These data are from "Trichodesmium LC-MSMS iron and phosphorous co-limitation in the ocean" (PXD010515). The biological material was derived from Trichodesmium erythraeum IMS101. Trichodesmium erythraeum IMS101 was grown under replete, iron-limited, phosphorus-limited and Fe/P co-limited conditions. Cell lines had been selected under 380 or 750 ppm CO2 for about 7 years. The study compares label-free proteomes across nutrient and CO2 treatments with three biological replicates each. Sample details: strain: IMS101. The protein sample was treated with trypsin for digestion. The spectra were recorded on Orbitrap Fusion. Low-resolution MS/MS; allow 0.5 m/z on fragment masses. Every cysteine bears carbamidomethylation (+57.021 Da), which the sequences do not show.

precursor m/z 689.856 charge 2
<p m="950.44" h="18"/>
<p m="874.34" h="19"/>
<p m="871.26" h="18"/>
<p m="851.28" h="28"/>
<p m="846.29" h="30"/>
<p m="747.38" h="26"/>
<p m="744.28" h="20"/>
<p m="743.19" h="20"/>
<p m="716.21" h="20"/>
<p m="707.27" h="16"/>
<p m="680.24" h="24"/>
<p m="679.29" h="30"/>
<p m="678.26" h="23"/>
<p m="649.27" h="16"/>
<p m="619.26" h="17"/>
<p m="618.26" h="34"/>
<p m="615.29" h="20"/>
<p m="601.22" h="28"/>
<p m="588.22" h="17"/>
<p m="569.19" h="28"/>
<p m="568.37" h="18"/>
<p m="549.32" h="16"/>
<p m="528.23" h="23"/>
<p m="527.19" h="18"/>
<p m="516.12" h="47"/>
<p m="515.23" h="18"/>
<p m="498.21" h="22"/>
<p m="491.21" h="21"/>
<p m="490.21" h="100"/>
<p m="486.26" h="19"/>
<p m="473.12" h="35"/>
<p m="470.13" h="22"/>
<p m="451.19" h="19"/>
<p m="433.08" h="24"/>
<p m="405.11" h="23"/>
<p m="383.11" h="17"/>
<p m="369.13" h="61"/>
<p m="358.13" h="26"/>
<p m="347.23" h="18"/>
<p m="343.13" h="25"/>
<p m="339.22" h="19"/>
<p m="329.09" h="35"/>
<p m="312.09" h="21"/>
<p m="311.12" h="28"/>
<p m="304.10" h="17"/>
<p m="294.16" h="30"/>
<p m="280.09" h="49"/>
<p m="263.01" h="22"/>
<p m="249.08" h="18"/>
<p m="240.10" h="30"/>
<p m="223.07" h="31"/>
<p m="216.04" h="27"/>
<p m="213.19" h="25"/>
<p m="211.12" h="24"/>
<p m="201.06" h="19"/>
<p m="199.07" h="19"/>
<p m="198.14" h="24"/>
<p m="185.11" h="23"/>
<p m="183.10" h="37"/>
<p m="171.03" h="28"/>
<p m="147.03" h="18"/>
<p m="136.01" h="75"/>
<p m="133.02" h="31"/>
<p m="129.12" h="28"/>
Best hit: QSLGM[Oxidation]VEKPIFN
Confidence in the match: 99%
Other candidates: none
Matched intensity: 35%
Cleavages seen: 8 of 11
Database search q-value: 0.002
Protein match: Uncharacterized protein (Tery_3815, Q10Y15)
Position in protein: 39-50
Species: Trichodesmium erythraeum
Order not shown by the fragments: Q1-S2, G4-M5, P9-I10
Fragment assignments:
mz,ion
133.02,y1
216.04,b2
263.01,y2-NH3
280.09,y2
311.12,b3-H2O
329.09,b3
358.13,a4
369.13,b4-NH3
490.21,y4
491.21,y4 13C
515.23,b5-H2O
516.12,b5-NH3
618.26,y5
619.26,y5 13C
743.19,b7-H2O
747.38,y6
846.29,y7